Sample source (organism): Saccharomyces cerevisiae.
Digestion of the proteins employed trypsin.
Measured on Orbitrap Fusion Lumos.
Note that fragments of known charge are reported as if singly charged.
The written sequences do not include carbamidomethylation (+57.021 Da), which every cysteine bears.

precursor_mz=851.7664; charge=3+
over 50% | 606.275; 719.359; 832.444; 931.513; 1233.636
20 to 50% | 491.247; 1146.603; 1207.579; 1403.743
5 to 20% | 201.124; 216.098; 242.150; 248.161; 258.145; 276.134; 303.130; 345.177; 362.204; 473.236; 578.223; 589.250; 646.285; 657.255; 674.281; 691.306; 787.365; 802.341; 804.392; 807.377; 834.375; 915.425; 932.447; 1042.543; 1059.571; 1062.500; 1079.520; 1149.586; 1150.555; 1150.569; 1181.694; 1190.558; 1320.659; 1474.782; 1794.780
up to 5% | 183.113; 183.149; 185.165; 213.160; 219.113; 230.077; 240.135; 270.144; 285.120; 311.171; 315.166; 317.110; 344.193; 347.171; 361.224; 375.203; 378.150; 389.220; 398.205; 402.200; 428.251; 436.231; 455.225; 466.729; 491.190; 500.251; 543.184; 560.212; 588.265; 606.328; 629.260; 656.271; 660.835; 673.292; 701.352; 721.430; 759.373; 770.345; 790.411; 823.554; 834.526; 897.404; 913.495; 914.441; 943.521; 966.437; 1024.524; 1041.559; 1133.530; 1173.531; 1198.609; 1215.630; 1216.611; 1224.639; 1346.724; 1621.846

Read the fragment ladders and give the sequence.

In neutral form, the 3+ precursor at m/z 851.7664 has a mass of 2552.277 Da.

Beginning at water plus a proton (19.018), read the y ions from the C-terminus:
y2 248.161: +229.143 = possibly K + T (order not shown)
y3 362.204: +114.043 = N
y4 491.247: +129.043 = E
y5 606.275: +115.028 = D
y6 719.359: +113.084 = L/I
y7 832.444: +113.085 = L/I
y8 931.513: +99.069 = V
y9 1059.571: +128.058 = Q
y10 1146.603: +87.032 = S
y11 1233.636: +87.033 = S
y12 1346.724: +113.088 = L/I
y13 1403.743: +57.019 = G
y14 1474.782: +71.039 = A
y15 1621.846: +147.064 = F
Taking the last y ion from MH+ leaves 931.44 = an open gap

b ladder, read from the N-terminal end, beginning with a proton (1.007):
b2 201.124: +200.117 = possibly L/I + S, or T + V (order not shown)
b3 315.166: +114.042 = N
b? 691.306: +376.140 = an open gap
b? 804.392: +113.086 = L/I
b? 932.447: +128.055 = Q
b? 1079.520: +147.073 = F
b? 1150.555: +71.035 = A
b? 1207.579: +57.024 = G
b? 1320.659: +113.080 = L/I

The steps fix [200.117]N[376.140]LQFAGLSSQVLLDEN[229.143], where a mass stands for residues that they leave open. Leu and Ile weigh the same, so both are written L.

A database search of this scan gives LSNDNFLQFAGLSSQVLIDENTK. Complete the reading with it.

LS weighs 200.116, for the gap of 200.117.
DNF weighs 376.138, for the gap of 376.140.
TK weighs 229.143, for the gap of 229.143.
The whole peptide comes to 2552.276 Da, against 2552.277 measured.

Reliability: secure, 99%
Marked peaks: 248.16 (y2) | 362.20 (y3) | 491.25 (y4) | 606.28 (y5) | 719.36 (y6) | 832.44 (y7) | 931.51 (y8) | 1059.57 (y9) | 1146.60 (y10) | 1233.64 (y11) | 1346.72 (y12) | 1403.74 (y13) | 1474.78 (y14) | 1621.85 (y15) | 201.12 (b2) | 315.17 (b3) | 691.31 (b6) | 804.39 (b7) | 932.45 (b8) | 1079.52 (b9) | 1150.56 (b10) | 1207.58 (b11) | 1320.66 (b12) | 344.19 (y3-H2O) | 345.18 (y3-NH3) | 473.24 (y4-H2O) | 588.27 (y5-H2O) | 589.25 (y5-NH3) | 701.35 (y6-H2O) | 913.50 (y8-H2O) | 1041.56 (y9-H2O) | 1042.54 (y9-NH3) | 1215.63 (y11-H2O) | 1216.61 (y11-NH3) | 183.11 (b2-H2O) | 673.29 (b6-H2O) | 674.28 (b6-NH3) | 787.37 (b7-NH3) | 914.44 (b8-H2O) | 915.43 (b8-NH3) | 1062.50 (b9-NH3) | 1133.53 (b10-NH3) | 1190.56 (b11-NH3) | 185.17 (int(VL-CO)) | 213.16 (int(VL)) | 216.10 (int(SQ)) | 219.11 (int(FA)) | 230.08 (int(ND)) | 240.14 (int(GLS-H2O)) | 242.15 (int(LQ)) | 258.15 (int(GLS)) | 276.13 (int(QF)) | 285.12 (int(SSQ-H2O)) | 303.13 (int(SSQ)) | 317.11 (int(SND)) | 347.17 (int(QFA)) | 375.20 (int(NFL)) | 389.22 (int(FLQ)) | 402.20 (int(SSQV)) | 428.25 (int(SQVL)) | 491.19 (int(NDNF))